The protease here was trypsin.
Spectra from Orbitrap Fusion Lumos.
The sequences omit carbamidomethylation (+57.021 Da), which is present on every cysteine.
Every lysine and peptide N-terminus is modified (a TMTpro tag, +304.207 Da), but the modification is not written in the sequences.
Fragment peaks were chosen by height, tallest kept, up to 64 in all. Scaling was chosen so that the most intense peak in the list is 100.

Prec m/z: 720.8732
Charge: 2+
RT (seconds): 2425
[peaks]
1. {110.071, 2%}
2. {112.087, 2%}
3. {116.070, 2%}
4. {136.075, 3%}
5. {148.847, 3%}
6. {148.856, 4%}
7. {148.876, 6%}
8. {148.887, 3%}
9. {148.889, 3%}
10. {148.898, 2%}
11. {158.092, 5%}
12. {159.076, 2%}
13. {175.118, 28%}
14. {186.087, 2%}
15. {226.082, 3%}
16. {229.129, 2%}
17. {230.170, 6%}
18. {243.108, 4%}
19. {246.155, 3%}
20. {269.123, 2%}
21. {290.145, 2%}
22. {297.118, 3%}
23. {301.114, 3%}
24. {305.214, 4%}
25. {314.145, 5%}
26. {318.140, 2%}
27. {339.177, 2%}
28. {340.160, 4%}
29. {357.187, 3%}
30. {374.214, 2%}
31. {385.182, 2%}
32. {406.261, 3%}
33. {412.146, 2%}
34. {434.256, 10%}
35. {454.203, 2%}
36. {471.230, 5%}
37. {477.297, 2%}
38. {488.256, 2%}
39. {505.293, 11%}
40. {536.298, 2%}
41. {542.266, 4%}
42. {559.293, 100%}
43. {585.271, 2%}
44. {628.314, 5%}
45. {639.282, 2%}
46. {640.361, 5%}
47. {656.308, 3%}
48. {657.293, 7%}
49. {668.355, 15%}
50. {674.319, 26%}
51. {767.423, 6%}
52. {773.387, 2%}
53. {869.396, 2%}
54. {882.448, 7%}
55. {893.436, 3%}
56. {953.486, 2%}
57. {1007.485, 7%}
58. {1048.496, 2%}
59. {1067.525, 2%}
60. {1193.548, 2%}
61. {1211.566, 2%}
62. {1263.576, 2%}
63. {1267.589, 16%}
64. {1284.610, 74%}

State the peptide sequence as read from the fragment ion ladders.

With a charge of 2+, the precursor at m/z 720.8732 amounts to 1439.732 Da as a neutral molecule.

y ladder, read from the C-terminal end, beginning with water plus a proton (19.018):
y1 175.118: +156.100 = R
y2 246.155: +71.037 = A
y3 374.214: +128.059 = Q
y4 488.256: +114.042 = N
y5 559.293: +71.037 = A
y6 674.319: +115.026 = maybe D
y7 773.387: +99.068 = V
y9 1007.485: +234.098 = possibly A + Y, or F + S, or H + P
Delta (MH+ - last y): 433.25 = E with the terminal +304.21

In the b series, reading runs from the N-terminus and begins at a proton (1.007):
b1 434.256: +433.249 = E with the terminal +304.21
b2 505.293: +71.037 = A
b3 668.355: +163.062 = Y
b4 767.423: +99.068 = V
b5 882.448: +115.025 = maybe D
b6 953.486: +71.038 = A
b7 1067.525: +114.039 = N
Whole peptide (MH+, less water) minus the last b ion: 355.20 = a gap (residues unknown)

These steps get as far as EAYV[gap 115.025]ANQAR, leaving the gaps open.

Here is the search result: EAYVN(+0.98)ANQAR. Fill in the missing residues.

115.025 Da is N(+0.98), whose residues add up to 115.027.
Its calculated mass is 1439.733 Da, and the precursor gives 1439.732.

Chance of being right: 0.99
Annotation: 175.118: y1; 246.155: y2; 374.214: y3; 488.256: y4; 559.293: y5; 674.319: y6; 773.387: y7; 1007.485: y9; 434.256: b1; 505.293: b2; 668.355: b3; 767.423: b4; 882.448: b5; 953.486: b6; 1067.525: b7; 158.092: y1-17; 229.129: y2-17; 357.187: y3-17; 471.230: y4-17; 542.266: y5-17; 657.293: y6-17; 406.261: a1; 477.297: a2; 640.361: a3; 186.087: int. AN; 243.108: int. NQ; 301.114: int. N(+0.98)AN; 314.145: int. ANQ; 385.182: int. ANQA; 112.087: imm R-17; 136.075: imm Y; 305.214: tag ion